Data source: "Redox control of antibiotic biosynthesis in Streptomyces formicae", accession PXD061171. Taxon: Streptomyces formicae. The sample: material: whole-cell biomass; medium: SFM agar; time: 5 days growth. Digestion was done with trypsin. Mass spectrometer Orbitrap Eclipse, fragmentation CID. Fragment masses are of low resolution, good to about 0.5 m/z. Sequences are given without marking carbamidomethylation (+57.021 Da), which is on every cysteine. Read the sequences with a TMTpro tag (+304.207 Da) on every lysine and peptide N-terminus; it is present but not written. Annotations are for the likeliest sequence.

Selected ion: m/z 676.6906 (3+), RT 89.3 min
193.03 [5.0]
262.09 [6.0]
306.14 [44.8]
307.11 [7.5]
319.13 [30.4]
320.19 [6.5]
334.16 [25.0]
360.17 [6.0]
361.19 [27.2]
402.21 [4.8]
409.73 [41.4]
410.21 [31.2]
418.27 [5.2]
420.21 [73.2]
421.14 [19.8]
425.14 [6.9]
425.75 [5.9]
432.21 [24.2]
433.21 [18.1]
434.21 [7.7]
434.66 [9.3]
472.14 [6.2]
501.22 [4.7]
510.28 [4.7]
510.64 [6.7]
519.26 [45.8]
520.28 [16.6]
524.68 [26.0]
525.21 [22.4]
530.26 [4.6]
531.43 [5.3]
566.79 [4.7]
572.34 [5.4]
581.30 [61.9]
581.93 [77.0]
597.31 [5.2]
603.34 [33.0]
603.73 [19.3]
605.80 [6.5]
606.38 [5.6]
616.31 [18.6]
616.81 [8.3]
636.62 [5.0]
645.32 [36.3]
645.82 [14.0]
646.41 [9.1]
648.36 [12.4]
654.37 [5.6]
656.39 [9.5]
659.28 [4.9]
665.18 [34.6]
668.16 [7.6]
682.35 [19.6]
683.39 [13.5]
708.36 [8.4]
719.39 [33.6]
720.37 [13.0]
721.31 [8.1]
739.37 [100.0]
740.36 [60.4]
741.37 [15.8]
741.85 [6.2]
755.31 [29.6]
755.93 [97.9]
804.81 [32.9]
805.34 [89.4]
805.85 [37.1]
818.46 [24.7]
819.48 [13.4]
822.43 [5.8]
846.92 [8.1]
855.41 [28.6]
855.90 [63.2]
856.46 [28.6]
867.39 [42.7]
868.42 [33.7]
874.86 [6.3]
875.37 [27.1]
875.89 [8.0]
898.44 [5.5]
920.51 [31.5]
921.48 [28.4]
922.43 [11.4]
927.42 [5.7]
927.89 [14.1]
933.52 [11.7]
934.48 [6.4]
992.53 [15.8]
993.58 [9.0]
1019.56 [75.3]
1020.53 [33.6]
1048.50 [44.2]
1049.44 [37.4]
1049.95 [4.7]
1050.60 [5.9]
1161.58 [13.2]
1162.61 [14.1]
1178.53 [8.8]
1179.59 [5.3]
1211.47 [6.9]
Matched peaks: 262.09 (y2 +SR) | 319.13 (y3 +G) | 420.21 (y4 +T) | 519.26 (y5 +V) | 682.35 (y6 +Y) | 739.37 (y7 +G) | 867.39 (y8 +Q) | 434.66 (y8 2+) | 605.80 (y11 2+ +DDL) | 805.85 (y15 2+) | 418.27 (b1 +L) | 648.36 (b3 +TE) | 719.39 (b4 +A) | 818.46 (b5 +V) | 933.52 (b6 +D) | 1048.50 (b7 +D) | 1161.58 (b8 +L) | 581.30 (b8 2+) | 645.32 (b9 2+ +Q) | 804.81 (b12 2+ +GYV) | 855.90 (b13 2+ +T) | 927.89 (b15 2+ +GS) | 402.21 (y4-H2O) | 425.14 (y8-H2O 2+) | 572.34 (b8-H2O 2+) | 755.31 (y14 2+ or b11 2+) | 421.14 (y4 isotope) | 520.28 (y5 isotope) | 720.37 (b4 isotope) | 740.36 (y7 isotope) | 819.48 (b5 isotope) | 934.48 (b6 isotope) | 1049.44 (b7 isotope)
Potential peptides:
  LTEAVDDLQGYVTGSR | high, 99%
Molecular formula: C81[13C]7H143N21[15N]2O31; Precursor error: +0.2 ppm; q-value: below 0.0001; Taxon: Streptomyces formicae; Neutral mass: 2027.050 Da